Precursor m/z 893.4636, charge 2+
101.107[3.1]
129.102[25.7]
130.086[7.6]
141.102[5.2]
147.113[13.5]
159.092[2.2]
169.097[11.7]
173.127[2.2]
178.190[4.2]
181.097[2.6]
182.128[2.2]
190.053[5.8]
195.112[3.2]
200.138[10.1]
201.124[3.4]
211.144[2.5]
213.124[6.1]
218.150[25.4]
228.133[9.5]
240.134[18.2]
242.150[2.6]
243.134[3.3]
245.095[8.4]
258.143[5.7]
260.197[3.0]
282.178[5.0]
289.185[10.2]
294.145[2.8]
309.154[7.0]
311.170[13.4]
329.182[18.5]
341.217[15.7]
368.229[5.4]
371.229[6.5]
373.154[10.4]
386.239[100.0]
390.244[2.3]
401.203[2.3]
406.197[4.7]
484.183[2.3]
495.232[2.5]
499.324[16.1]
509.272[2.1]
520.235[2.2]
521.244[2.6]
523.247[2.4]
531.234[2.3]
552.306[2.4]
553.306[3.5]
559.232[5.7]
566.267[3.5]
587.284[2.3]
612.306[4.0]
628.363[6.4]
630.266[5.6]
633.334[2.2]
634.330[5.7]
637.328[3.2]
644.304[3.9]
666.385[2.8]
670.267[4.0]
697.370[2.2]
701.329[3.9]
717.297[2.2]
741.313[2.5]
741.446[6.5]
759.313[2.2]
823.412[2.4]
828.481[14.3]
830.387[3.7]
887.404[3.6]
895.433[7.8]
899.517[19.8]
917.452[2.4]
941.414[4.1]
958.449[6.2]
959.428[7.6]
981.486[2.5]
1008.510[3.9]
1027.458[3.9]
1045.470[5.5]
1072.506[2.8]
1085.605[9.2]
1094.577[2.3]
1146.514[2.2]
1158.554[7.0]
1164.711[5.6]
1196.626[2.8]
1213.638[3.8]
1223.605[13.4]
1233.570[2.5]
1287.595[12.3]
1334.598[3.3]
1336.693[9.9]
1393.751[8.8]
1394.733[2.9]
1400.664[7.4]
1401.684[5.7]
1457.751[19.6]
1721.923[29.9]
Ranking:
1. KAEPM[+15.9949]QWASLELPAAK, very high, 99%
Modified residues: oxidation on M5
Molecular formula: C80H128N20O24S
Monoisotopic mass: 1784.9131 Da
Backbone bonds with an ion: 13 of 15
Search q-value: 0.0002
Measured neutral mass: 1784.913 Da
Residues whose order the peaks leave open: K1-A2, P4-M5
Annotated peaks: 147.11 y1 | 218.15 y2 | 289.19 y3 | 386.24 y4 | 499.32 y5 | 628.36 y6 | 741.45 y7 | 828.48 y8 | 899.52 y9 | 1085.61 y10 | 1213.64 y11 | 1457.75 y13 | 200.14 b2 | 329.18 b3 | 701.33 b6 | 887.40 b7 | 958.45 b8 | 1045.47 b9 | 523.25 b9++ | 1158.55 b10 | 1287.60 b11 | 644.30 b11++ | 1400.66 b12 | 129.10 y1-H2O | 130.09 y1-NH3 | 201.12 y2-NH3 | 368.23 y4-H2O | 1196.63 y11-NH3 | 1393.75 y13-CH4SO | 182.13 b2-H2O | 311.17 b3-H2O | 509.27 b5-CH4SO | 637.33 b6-CH4SO | 823.41 b7-CH4SO | 941.41 b8-NH3 | 1027.46 b9-H2O | 1223.61 b11-CH4SO | 1336.69 b12-CH4SO | 101.11 a1 | 141.10 int PA-CO | 169.10 int PA | 211.14 int LP | 240.13 int PAA | 243.13 int LE | 245.10 int PM[+15.9949] | 282.18 int LPA | 373.15 int PM[+15.9949]Q | 401.20 int ASLE | 559.23 int PM[+15.9949]QW | 630.27 int PM[+15.9949]QWA | 717.30 int PM[+15.9949]QWAS | 159.09 immonium W

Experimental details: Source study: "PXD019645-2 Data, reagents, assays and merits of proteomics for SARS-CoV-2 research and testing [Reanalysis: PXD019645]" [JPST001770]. Enzyme used for proteolysis: trypsin. Measurements were performed with Orbitrap Fusion Lumos as the instrument.